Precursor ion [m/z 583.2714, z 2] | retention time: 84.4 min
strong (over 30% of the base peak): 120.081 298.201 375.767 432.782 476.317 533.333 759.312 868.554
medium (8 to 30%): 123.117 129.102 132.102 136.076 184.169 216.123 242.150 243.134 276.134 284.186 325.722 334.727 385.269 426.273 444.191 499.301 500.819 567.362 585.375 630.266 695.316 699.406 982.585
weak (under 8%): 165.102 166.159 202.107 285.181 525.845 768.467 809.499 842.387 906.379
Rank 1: M[Oxidation]PAQWEFQI
Confidence: confident, 99%
Formula: C54H76N12O15S; Calculated mass: 1164.5274 Da; Mass error: +0.7 ppm; Matched intensity: 21%; Protein's organism: Homo sapiens; Observed mass: 1164.528 Da; Order not fixed by the main ion series: M1-Q4
Marked peaks: 120.08: imm(F), 759.31: b6, 444.19: b4, 242.15: y2-H2O, 243.13: y2-NH3, 132.10: y1, 630.27: b5, 695.32: b6-CH4SO, 906.38: b7, 842.39: b7-CH4SO

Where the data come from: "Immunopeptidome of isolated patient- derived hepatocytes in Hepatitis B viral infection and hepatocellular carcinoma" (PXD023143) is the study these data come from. Organism of origin: Homo sapiens. Sample details: extract: HLA-I bound peptides (immunoprecipitation). Take into account that no protease digestion was applied to these peptides. The mass spectrometer used was Orbitrap Fusion Lumos, with HCD as the fragmentation method.